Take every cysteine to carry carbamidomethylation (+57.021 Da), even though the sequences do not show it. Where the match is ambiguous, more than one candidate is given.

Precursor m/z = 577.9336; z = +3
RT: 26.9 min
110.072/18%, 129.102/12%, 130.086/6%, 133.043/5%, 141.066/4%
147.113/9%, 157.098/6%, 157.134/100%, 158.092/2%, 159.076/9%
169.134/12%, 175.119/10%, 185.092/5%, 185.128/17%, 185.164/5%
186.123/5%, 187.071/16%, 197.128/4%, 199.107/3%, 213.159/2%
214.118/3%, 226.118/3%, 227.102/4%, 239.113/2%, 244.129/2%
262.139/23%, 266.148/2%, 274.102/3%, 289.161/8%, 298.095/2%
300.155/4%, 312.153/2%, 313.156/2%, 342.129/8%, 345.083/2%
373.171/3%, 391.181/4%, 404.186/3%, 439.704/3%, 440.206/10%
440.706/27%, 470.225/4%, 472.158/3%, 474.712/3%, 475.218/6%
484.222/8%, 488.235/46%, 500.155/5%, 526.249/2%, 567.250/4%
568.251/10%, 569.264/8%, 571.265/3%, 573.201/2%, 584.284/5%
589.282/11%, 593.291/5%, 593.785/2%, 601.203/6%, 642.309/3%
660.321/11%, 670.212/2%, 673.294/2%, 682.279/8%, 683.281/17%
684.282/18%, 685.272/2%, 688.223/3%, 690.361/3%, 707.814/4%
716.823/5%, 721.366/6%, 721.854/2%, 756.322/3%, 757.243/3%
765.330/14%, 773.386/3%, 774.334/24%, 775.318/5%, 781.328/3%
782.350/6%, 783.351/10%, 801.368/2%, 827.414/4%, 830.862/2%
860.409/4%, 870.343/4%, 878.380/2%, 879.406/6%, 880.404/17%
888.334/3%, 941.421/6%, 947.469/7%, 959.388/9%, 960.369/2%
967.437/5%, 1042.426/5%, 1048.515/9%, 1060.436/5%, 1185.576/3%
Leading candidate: AIN[Deamidated]SCHTSSLATPEDK, probability 0.99
Elemental formula: C70H114N20O29S
Theoretical neutral mass: 1730.7781 Da
Order not shown by the fragments: A1-I2, S4-C5
Ion assignments:
110.072: imm(H)
129.102: y1-H2O+
130.086: y1-NH3+
133.043: imm(C(cam))
147.113: y1+
157.134: a2+
185.128: b2+
199.107: int TP
227.102: int PE
239.113: int HT
244.129: y2-H2O+
262.139: y2+
298.095: int CH
300.155: b3+
342.129: int PED
373.171: y3-H2O+
391.181: y3+
470.225: y4-H2O+
488.235: y4+
500.155: int N[Deamidated]SCH
584.284: y11-H2O++
589.282: y5+
593.291: y11++
642.309: y6-H2O+
660.321: y6+
684.282: b6+
707.814: y13-H2O++
716.823: y13++
765.330: y14-H2O++
774.334: y14++
947.469: y9+
959.388: b9+
1048.515: y10+
1185.576: y11+

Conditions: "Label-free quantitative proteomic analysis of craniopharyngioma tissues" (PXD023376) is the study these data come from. Sample species: Homo sapiens. The sample: material: tumor tissue; clinical group: adamantinomatous craniopharyngioma. For digestion, trypsin was used. Instrument: Q Exactive Plus (fragmentation by HCD).